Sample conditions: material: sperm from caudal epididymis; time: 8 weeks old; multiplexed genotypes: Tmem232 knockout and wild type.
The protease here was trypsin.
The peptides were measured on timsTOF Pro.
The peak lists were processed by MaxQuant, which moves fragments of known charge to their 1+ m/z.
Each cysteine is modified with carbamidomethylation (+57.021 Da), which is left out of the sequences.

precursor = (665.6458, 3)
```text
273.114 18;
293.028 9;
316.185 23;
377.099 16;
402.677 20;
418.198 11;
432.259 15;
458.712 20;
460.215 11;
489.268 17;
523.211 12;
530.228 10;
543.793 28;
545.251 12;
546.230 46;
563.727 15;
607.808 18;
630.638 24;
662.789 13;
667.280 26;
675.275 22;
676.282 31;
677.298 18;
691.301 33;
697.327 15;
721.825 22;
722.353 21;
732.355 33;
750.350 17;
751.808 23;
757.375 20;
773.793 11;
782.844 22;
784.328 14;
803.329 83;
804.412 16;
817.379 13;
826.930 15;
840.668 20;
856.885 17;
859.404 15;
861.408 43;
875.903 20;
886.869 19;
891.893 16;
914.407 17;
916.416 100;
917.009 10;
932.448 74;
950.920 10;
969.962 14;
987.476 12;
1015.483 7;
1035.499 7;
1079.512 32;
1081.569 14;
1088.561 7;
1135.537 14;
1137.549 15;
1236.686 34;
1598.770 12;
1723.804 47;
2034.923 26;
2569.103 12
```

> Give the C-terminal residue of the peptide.
Arginine, i.e. R.

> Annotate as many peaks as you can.
y4 432.26, y7 732.36, y8 861.41, y9 932.45, y10 1079.51, b4 546.23, b5 675.28, b6 803.33, b7 916.42, b7^2 458.71

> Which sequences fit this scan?
REEMEQLFAEDQGGVTR
P(correct): 0.99
Could also be: nothing close